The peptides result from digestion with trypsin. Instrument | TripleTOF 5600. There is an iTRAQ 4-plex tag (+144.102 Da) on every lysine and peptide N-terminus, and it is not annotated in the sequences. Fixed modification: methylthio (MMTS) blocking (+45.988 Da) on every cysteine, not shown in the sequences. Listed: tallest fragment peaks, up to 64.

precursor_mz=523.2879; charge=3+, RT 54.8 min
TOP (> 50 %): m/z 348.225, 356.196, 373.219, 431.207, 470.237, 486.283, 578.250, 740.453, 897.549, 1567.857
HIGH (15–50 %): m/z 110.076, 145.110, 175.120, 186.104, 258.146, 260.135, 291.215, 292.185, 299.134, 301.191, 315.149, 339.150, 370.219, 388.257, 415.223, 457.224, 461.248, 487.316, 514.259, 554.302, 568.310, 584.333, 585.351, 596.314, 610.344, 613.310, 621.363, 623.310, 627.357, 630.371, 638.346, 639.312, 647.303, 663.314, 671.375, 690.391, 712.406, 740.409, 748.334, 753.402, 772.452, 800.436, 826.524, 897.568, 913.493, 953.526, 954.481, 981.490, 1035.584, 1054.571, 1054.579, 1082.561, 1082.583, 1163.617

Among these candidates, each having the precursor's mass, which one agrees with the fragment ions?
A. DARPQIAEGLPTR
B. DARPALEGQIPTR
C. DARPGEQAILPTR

Candidate B. Matched b and y ions: 5 for A, 8 for B and 5 for C.

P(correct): 99%
Fragment matches: 145.110 -> cleaved tag | 175.120 -> y1 | 260.135 -> b1 | 356.196 -> y3-NH3 | 373.219 -> y3 | 584.333 -> b4 | 610.344 -> y11-H2O++ | 638.346 -> b5-NH3 | 671.375 -> y6 | 800.436 -> y7 | 913.493 -> y8 | 1054.571 -> a9 | 1082.561 -> b9 | 1567.857 -> precursor